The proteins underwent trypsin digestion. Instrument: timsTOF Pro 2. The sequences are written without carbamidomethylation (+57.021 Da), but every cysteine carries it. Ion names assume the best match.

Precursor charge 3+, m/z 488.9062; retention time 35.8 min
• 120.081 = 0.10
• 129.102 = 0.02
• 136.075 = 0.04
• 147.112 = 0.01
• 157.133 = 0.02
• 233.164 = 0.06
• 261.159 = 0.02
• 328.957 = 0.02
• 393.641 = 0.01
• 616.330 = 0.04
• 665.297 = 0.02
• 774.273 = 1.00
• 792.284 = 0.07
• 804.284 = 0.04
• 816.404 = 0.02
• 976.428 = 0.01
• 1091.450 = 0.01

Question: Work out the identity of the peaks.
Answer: 147.11 is y1, 616.33 is y5, 816.40 is y7, 976.43 is y8, 1091.45 is y9, 261.16 is b2, 129.10 is y1-H2O, 233.16 is a2, 120.08 is imm(F)

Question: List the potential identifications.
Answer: FIIDCAEPKEDK, probability 99%

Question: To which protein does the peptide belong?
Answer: Large ribosomal subunit protein eL22 (GSPATT00021914001, A0E0C9), residues 19 to 30.

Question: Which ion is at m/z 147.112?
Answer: m/z 147.112 is y1: the last residue (K), charge 1+.